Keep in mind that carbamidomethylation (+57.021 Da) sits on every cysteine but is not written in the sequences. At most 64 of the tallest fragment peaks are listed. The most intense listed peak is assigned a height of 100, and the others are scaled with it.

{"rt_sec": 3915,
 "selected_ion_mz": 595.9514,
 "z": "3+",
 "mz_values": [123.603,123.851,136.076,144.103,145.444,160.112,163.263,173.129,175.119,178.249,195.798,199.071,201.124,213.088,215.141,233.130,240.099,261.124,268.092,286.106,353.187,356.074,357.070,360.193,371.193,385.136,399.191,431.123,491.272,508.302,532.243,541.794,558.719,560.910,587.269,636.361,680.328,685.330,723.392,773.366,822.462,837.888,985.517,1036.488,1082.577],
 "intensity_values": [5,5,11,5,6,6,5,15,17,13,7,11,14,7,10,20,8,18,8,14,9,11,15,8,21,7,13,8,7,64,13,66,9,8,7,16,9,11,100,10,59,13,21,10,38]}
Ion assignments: 723.392: y6 | 541.794: y9 2+ | 508.302: y4 | 822.462: y7 | 1082.577: y9 | 985.517: y8 | 233.130: internal-PY-CO | 261.124: internal-PY | 175.119: y1 | 636.361: y5 | 173.129: internal-SI-CO | 201.124: internal-SI | 286.106: b3-H2O | 399.191: b4-H2O | 199.071: b2-H2O | 136.076: Y immonium | 685.330: y12 2+ | 360.193: internal-PYV | 491.272: y4-NH3 | 385.136: internal-DGDP | 213.088: internal-DP
Possible identities: {"ESSIDGDPYVSQPHVR": "99%"}
PTMs: none
Error: -0.3 ppm
Intensity explained: 71%
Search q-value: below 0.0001
Protein match: LEM protein 2 (lem-2, Q9XTB5)
Location: 427-442
Protein's organism: Caenorhabditis elegans

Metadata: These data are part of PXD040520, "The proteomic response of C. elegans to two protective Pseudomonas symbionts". Derived from Caenorhabditis elegans. Experimental condition: material: whole body; genotype: wild type; treatment: Escherichia coli OP50 (control); time: 12 h post L4 (young adult); medium: peptone-free medium plates. Proteolytic enzyme: trypsin. Fragmentation was carried out by HCD, with Orbitrap Fusion Lumos as the instrument.